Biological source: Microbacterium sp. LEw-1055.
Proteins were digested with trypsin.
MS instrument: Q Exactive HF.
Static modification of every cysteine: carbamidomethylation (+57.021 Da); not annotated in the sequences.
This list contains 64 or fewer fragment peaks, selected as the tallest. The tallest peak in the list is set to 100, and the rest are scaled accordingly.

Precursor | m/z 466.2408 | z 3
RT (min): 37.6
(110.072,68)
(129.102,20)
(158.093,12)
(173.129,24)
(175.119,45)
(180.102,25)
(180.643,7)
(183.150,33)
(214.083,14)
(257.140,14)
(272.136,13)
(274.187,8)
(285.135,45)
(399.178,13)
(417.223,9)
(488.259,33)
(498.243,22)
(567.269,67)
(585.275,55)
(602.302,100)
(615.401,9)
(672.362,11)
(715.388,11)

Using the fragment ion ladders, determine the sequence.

Precursor m/z 466.2408 at 3+ works out to 1395.701 Da neutral mass.

y ladder, read from the C-terminal end, beginning with water plus a proton (19.018):
y1 175.119: +156.101 = R
y3 417.223: +242.104 = perhaps N + Q (order unknown)
y4 488.259: +71.036 = A
y5 602.302: +114.043 = N
y6 715.388: +113.086 = L/I
Last y ion to MH+: 681.32 = a gap (residues unknown)

Starting from a proton (1.007), the b series reads from the N-terminus:
b2 285.135: +284.128 = perhaps F + H (order unknown)
b? 399.178: +114.043 = a gap consistent with N, or G + G
b? 498.243: +99.065 = V
b? 585.275: +87.032 = S

b 585.275 plus y 715.388 differs from the neutral mass plus two protons by 97.05 = P

The steps fix <284.128><114.043>VSPLNA<242.104>R, where a mass stands for residues that they leave open. Leu and Ile weigh the same, so both are written L.

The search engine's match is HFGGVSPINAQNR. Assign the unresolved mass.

The gap of 284.128 is HF, calculated 284.127.
The gap of 114.043 is GG, calculated 114.043.
The gap of 242.104 is QN, calculated 242.102.
The peptide's calculated mass is 1395.701 Da.

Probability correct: 0.99
Interpreted peaks: 110.072: imm(H), 158.093: y1-NH3, 175.119: y1, 257.140: a2, 272.136: y2-NH3, 285.135: b2, 399.178: b4, 417.223: y3, 488.259: y4, 498.243: b5, 567.269: b6-H2O, 585.275: b6, 602.302: y5, 715.388: y6